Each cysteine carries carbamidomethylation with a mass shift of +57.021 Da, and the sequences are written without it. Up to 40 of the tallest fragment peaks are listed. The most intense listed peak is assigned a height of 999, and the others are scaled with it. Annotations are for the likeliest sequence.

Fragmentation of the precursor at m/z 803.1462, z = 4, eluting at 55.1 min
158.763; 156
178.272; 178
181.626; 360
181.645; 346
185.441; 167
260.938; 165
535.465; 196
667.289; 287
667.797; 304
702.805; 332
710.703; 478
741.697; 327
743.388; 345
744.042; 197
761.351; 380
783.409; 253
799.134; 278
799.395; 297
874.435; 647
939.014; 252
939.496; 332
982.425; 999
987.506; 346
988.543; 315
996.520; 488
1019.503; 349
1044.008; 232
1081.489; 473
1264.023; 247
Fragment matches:
y6	761.351
y7 +L	874.435
y8 +L	987.506
y16²⁺	939.014
y17²⁺ +D	996.520
y19³⁺ +VH	743.388
b8	982.425
b9 +V	1081.489
b11²⁺ +HD	667.289
b12²⁺ +A	702.805
b19³⁺	741.697
b11²⁺ isotope	667.797
Likeliest peptide: SDTYRFPDVHDAIQVQVNHLLNSQEQR (highly likely, 90%)
Calculated mass: 3208.5650 Da | Mass error: -2.9 ppm | Cleavages seen: 8 of 26 | Neutral mass: 3208.556 Da

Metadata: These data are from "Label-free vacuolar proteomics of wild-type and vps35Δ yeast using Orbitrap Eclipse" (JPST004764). In terms of species, the sample is from Saccharomyces cerevisiae. Conditions of this sample: strain: BY4741; material: isolated vacuoles; genotype: vps35 deletion; time: stationary phase. The sample was digested using trypsin. Note that the data were acquired on Orbitrap Eclipse with HCD fragmentation.